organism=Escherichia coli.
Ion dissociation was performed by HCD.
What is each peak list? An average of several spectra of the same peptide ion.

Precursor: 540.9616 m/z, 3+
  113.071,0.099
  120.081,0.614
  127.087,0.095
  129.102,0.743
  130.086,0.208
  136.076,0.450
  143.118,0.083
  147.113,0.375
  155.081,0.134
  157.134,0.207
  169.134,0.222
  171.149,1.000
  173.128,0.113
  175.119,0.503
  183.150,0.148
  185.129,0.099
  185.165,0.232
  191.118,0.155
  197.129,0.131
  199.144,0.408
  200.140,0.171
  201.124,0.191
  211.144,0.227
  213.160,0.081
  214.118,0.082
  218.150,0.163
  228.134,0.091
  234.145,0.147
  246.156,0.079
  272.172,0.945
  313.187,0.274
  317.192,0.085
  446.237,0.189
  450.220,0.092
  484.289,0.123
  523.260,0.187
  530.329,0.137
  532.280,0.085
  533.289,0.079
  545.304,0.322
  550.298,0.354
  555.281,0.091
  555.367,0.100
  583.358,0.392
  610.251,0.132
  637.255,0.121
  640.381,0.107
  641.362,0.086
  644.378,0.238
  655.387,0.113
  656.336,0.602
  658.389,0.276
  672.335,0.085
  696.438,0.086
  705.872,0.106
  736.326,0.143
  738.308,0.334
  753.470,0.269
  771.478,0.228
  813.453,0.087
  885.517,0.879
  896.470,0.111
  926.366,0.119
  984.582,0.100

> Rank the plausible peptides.
1. Q[-17.0265]TESHAVKIVVEAAR (confidence 0.99)

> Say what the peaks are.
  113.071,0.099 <n/a>
  120.081,0.614 <n/a>
  127.087,0.095 <n/a>
  129.102,0.743 <n/a>
  130.086,0.208 <n/a>
  136.076,0.450 <n/a>
  143.118,0.083 <n/a>
  147.113,0.375 <n/a>
  155.081,0.134 <n/a>
  157.134,0.207 <n/a>
  169.134,0.222 <n/a>
  171.149,1.000 <n/a>
  173.128,0.113 <n/a>
  175.119,0.503 <y1>
  183.150,0.148 <n/a>
  185.129,0.099 <n/a>
  185.165,0.232 <n/a>
  191.118,0.155 <n/a>
  197.129,0.131 <n/a>
  199.144,0.408 <n/a>
  200.140,0.171 <n/a>
  201.124,0.191 <n/a>
  211.144,0.227 <n/a>
  213.160,0.081 <n/a>
  214.118,0.082 <n/a>
  218.150,0.163 <n/a>
  228.134,0.091 <n/a>
  234.145,0.147 <n/a>
  246.156,0.079 <y2>
  272.172,0.945 <n/a>
  313.187,0.274 <n/a>
  317.192,0.085 <y3>
  446.237,0.189 <y4>
  450.220,0.092 <n/a>
  484.289,0.123 <y9-NH3++>
  523.260,0.187 <n/a>
  530.329,0.137 <n/a>
  532.280,0.085 <n/a>
  533.289,0.079 <n/a>
  545.304,0.322 <y5>
  550.298,0.354 <n/a>
  555.281,0.091 <n/a>
  555.367,0.100 <n/a>
  583.358,0.392 <n/a>
  610.251,0.132 <n/a>
  637.255,0.121 <b6>
  640.381,0.107 <y12++>
  641.362,0.086 <n/a>
  644.378,0.238 <y6>
  655.387,0.113 <n/a>
  656.336,0.602 <n/a>
  658.389,0.276 <n/a>
  672.335,0.085 <n/a>
  696.438,0.086 <n/a>
  705.872,0.106 <n/a>
  736.326,0.143 <b7>
  738.308,0.334 <n/a>
  753.470,0.269 <n/a>
  771.478,0.228 <n/a>
  813.453,0.087 <n/a>
  885.517,0.879 <n/a>
  896.470,0.111 <n/a>
  926.366,0.119 <n/a>
  984.582,0.100 <n/a>

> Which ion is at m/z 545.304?
m/z 545.304 is y5: the last 5 residues (VEAAR), charge 1+.

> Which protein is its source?
Uridine phosphorylase (udp, P12758), residues 236 to 250.

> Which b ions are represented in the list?
b6 and b7.